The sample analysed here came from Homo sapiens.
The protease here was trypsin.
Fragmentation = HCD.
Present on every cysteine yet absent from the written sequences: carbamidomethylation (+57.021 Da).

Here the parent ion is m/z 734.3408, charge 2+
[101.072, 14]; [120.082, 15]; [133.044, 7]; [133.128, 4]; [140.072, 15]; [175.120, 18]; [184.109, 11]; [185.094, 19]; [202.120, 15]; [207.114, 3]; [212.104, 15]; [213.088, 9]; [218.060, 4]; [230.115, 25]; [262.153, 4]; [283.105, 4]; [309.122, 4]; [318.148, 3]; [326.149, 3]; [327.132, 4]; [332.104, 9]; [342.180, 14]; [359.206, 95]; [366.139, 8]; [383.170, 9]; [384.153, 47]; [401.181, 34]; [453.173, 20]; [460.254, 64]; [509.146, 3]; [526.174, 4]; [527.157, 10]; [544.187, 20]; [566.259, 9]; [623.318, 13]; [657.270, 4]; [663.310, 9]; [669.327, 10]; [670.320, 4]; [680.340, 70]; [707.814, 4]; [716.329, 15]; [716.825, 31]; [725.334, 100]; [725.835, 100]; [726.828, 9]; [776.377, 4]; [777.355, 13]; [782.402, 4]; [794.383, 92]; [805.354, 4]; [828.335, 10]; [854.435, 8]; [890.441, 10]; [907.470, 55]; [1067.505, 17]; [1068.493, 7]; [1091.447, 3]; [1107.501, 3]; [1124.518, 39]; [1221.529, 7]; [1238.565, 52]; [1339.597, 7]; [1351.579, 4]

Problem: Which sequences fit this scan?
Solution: QTNGCLNGYTPSR, very strong

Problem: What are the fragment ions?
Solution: 101.072 (a1) | 133.044 (imm(C(cam))) | 175.120 (y1) | 185.094 (int PS) | 202.120 (a2) | 212.104 (b2-H2O) | 213.088 (b2-NH3) | 218.060 (int GC) | 230.115 (b2) | 262.153 (y2) | 326.149 (b3-H2O) | 327.132 (b3-NH3) | 332.104 (int NGC) | 342.180 (y3-NH3) | 359.206 (y3) | 383.170 (b4-H2O) | 384.153 (b4-NH3) | 401.181 (b4) | 460.254 (y4) | 544.187 (b5-NH3) | 623.318 (y5) | 657.270 (b6-NH3) | 663.310 (y6-NH3) | 680.340 (y6) | 725.334 (prec-H2O++) | 725.835 (prec-H2O++ M+1) | 776.377 (y7-H2O) | 777.355 (y7-NH3) | 794.383 (y7) | 828.335 (b8-NH3) | 890.441 (y8-NH3) | 907.470 (y8) | 1067.505 (y9) | 1107.501 (y10-NH3) | 1124.518 (y10) | 1221.529 (y11-NH3) | 1238.565 (y11)

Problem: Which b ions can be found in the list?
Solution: b2 and b4.

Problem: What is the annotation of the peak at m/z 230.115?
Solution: Identity of m/z 230.115: b2 - the first 2 residues (QT), charge 1+.